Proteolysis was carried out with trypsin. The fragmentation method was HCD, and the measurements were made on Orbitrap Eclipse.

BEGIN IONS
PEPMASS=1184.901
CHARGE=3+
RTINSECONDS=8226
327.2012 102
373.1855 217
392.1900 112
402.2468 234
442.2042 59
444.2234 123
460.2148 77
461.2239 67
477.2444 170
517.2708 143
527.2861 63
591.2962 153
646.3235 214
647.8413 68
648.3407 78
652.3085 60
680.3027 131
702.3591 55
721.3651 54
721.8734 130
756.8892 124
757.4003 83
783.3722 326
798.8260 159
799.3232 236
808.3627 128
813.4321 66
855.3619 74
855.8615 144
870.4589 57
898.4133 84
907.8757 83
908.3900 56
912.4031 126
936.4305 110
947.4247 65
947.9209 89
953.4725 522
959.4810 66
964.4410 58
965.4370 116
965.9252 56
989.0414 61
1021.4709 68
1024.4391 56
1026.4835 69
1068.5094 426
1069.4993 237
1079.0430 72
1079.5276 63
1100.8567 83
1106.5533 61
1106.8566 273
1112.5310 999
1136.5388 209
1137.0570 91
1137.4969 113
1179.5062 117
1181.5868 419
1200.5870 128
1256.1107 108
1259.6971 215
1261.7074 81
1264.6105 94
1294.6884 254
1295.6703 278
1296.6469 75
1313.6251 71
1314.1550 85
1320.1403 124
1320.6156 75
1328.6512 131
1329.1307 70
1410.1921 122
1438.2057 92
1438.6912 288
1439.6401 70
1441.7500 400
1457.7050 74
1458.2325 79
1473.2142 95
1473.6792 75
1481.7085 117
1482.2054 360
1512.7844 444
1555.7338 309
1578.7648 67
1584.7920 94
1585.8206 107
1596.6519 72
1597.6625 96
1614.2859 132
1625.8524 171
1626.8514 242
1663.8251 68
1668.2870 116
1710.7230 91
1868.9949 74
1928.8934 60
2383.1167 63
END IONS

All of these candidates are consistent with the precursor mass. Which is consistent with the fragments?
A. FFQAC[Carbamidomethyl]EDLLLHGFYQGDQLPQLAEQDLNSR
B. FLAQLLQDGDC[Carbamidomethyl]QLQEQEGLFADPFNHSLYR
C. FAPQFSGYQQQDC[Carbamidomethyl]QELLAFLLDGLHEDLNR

C, sequence FAPQFSGYQQQDC[Carbamidomethyl]QELLAFLLDGLHEDLNR.

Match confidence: 0.99
Peaks accounted for:
373.1855,int(PQF)
392.1900,y6++
402.2468,y3
444.2234,b4
477.2444,y8++
517.2708,y4
591.2962,b5
646.3235,y5
647.8413,y11++
648.3407,y11++ M+1
680.3027,int(PQFSGY)
721.3651,y12++
756.8892,y13++
783.3722,y6
813.4321,y14++
898.4133,b8
953.4725,y8
1026.4835,b9
1068.5094,y9
1137.4969,b10-NH3
1181.5868,y10
1294.6884,y11
1438.2057,y24++
1441.7500,y12
1473.2142,y25-NH3++
1481.7085,y25++
1482.2054,y25++ M+1
1512.7844,y13
1625.8524,y14
1626.8514,y14 M+1